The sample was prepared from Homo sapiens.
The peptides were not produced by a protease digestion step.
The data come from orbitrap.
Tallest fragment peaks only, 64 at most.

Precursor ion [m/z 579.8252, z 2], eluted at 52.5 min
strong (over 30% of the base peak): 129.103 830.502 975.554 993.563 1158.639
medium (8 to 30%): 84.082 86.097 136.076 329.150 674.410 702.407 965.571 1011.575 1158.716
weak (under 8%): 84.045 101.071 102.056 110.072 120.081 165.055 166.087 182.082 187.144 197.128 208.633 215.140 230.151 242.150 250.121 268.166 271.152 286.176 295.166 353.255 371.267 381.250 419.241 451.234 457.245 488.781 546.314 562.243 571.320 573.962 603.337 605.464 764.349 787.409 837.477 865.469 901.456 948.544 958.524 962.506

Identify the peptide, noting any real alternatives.
NRFKGVKYF [99%]

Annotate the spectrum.
imm(K-NH3) 84.08, imm(F) 120.08, imm(Y) 136.08, y1 166.09, b2 271.15, y2 329.15, y3 457.25, b4 546.31, b5 603.34, a6 674.41, b6 702.41, b7 830.50, a8 965.57, b8-H2O 975.55, b8 993.56, precursor 1158.64

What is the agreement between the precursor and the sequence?
That is an error of +1.1 ppm, since the calculated m/z is 579.8246.

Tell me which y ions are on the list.
y1, y2 and y3.